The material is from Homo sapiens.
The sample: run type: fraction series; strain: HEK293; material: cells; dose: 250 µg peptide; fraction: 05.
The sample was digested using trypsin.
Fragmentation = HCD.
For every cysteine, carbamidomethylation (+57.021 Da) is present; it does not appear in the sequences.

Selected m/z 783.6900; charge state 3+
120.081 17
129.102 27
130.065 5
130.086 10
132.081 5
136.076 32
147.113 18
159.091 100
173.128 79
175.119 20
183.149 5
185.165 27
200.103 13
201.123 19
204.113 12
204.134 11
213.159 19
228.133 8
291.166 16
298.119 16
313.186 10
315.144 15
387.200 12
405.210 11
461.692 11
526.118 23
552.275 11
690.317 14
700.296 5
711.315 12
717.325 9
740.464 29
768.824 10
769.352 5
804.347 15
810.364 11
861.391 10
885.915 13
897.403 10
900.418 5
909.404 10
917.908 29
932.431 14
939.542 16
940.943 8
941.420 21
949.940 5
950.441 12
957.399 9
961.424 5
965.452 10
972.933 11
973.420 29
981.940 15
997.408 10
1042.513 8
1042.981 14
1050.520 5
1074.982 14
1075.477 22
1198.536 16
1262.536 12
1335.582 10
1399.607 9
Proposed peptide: SLWQNIAHHGTFM(+15.99)EEFNSGK
Certainty: 99%
Chemical formula: C104H149N29O32S | Theoretical neutral mass: 2348.0644 Da | Error: -6.9 ppm | Explained intensity: 61% | Organism: Homo sapiens | Observed mass: 2348.048 Da | Order taken from the database: S1-L2, N5-I6, G10-F12
Peaks accounted for:
120.081 17 imm(F)
129.102 27 y1-H2O
130.065 5 ?
130.086 10 y1-NH3
132.081 5 ?
136.076 32 ?
147.113 18 y1
159.091 100 imm(W)
173.128 79 a2
175.119 20 ?
183.149 5 ?
185.165 27 ?
200.103 13 ?
201.123 19 b2
204.113 12 ?
204.134 11 y2
213.159 19 ?
228.133 8 int. NI
291.166 16 y3
298.119 16 ?
313.186 10 ?
315.144 15 int. WQ
387.200 12 b3
405.210 11 y4
461.692 11 ?
526.118 23 ?
552.275 11 y5
690.317 14 ?
700.296 5 y12++
711.315 12 ?
717.325 9 ?
740.464 29 ?
768.824 10 y13++
769.352 5 ?
804.347 15 y14++
810.364 11 y7
861.391 10 ?
885.915 13 y16-CH4SO++
897.403 10 ?
900.418 5 ?
909.404 10 y16-NH3++
917.908 29 y16++
932.431 14 ?
939.542 16 ?
940.943 8 ?
941.420 21 ?
949.940 5 y17-CH4SO++
950.441 12 y17-CH4SO++ isotope
957.399 9 y8
961.424 5 ?
965.452 10 ?
972.933 11 b16++
973.420 29 y17-NH3++
981.940 15 y17++
997.408 10 ?
1042.513 8 ?
1042.981 14 y18-CH4SO++
1050.520 5 ?
1074.982 14 y18++
1075.477 22 y18++ isotope
1198.536 16 y11-CH4SO
1262.536 12 y11
1335.582 10 ?
1399.607 9 y12